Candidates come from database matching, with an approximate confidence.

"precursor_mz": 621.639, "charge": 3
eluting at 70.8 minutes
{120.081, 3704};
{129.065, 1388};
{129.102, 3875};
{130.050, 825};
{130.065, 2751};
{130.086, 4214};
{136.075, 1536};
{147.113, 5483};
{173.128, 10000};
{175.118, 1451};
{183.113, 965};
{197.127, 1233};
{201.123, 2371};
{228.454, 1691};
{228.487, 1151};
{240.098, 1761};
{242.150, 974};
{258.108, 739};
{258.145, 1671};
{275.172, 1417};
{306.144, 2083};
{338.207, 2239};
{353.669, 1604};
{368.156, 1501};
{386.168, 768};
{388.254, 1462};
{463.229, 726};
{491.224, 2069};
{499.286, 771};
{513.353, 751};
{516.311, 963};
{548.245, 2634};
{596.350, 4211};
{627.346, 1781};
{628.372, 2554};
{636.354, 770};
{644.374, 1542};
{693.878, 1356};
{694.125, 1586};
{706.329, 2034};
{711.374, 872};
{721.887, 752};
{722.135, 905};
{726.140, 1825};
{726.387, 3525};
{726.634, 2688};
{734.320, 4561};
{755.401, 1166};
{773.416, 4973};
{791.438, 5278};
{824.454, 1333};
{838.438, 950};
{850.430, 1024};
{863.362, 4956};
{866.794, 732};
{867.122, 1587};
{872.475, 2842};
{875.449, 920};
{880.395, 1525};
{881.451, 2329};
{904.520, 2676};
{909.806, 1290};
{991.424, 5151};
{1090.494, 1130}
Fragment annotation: 147.113 y(1) +K, 275.172 y(2) +Q, 388.254 y(3) +I, 516.311 y(4) +Q, 644.374 y(5) +Q, 773.416 y(6) +E, 872.475 y(7) +V, 491.224 b(4), 548.245 b(5) +G, 734.320 b(6) +W, 863.362 b(7) +E, 991.424 b(8) +Q, 1090.494 b(9) +V, 129.102 y(1)-H2O, 130.086 y(1)-NH3, 258.145 y(2)-NH3, 499.286 y(4)-NH3, 627.346 y(5)-NH3, 755.401 y(6)-H2O, 197.127 a(2), 463.229 a(4), 706.329 a(6), 368.156 int(EQQ-H2O), 386.168 int(EQQ)
Candidate: [-17.0265]-QLEHGWEQVEQQIQK, almost certain, 99%
Molecular formula: C82H123N23O27
Calculated mass: 1861.8959 Da
Bond coverage: 11 of 14
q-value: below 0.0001
Order not shown by the fragments: Q1-H4

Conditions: Species sampled: Homo sapiens. Digestion: trypsin. How were the spectra acquired? On Orbitrap Exploris 480, using HCD.